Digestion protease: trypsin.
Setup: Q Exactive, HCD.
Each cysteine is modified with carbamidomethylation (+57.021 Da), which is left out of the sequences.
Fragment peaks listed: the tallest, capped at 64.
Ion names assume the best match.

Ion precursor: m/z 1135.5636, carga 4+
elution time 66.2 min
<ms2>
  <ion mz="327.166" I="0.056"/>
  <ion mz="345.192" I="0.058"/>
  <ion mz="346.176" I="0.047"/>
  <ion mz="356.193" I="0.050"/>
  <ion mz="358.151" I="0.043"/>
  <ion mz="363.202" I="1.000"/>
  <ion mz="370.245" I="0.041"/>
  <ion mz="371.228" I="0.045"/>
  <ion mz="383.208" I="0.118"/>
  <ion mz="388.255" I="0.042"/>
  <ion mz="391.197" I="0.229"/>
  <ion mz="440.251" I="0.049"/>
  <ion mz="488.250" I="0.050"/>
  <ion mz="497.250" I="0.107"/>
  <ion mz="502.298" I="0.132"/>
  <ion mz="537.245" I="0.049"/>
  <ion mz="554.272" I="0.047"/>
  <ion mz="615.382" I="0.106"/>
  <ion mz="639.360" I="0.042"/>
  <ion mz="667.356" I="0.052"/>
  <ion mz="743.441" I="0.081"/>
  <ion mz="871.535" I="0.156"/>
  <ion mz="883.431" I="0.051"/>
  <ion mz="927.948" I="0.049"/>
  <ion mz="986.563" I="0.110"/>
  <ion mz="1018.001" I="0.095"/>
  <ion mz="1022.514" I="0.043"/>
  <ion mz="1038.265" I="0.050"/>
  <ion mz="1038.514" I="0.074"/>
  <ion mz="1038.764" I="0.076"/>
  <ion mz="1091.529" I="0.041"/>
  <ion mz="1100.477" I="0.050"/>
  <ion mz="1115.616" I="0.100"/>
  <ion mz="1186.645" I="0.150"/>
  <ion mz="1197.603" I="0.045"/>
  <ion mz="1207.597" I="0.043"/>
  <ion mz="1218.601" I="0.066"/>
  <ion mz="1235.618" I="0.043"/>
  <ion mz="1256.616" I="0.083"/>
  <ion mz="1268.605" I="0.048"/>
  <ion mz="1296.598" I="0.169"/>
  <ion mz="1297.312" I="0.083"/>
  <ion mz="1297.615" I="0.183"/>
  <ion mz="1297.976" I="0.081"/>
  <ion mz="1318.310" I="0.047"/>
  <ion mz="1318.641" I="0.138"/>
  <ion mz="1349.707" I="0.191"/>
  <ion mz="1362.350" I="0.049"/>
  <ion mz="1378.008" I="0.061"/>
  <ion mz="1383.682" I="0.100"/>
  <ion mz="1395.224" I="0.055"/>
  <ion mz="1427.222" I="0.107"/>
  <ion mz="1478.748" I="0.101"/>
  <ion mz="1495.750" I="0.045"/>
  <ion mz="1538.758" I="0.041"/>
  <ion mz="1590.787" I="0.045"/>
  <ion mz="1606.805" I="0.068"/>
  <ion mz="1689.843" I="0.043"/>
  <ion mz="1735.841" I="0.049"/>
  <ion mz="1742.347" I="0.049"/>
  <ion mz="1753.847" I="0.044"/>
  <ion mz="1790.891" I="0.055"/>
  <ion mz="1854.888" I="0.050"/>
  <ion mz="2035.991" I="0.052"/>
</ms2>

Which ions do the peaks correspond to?
ion	m/z
int. PTQ	327.17
int. QLN	356.19
int. WNG	358.15
a4	363.20
y3-H2O	370.25
y3-NH3	371.23
int. PVW	383.21
y3	388.26
b4	391.20
int. PTQI	440.25
b5	488.25
int. PVWN	497.25
y4	502.30
int. PVWNG	554.27
y5	615.38
int. PVWNGL	667.36
y6	743.44
y7	871.54
y15++	927.95
y8	986.56
y10	1186.65
y20++	1207.60
y33+++	1318.31
y33+++ M+1	1318.64
y11	1349.71
y35+++	1383.68
y24-CH4SO++	1395.22
y24++	1427.22
y12	1478.75
y25++	1495.75
y13	1606.81
y14-CH4SO	1689.84
y14-H2O	1735.84
y14	1753.85
y15-CH4SO	1790.89
y15	1854.89

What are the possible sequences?
YAGVPVWNGLTDEFHPTQILADFLTM(ox)QEYAEDKQLNQIK
Assignment confidence: very high, 99%

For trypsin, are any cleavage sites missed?
1 found, after K33.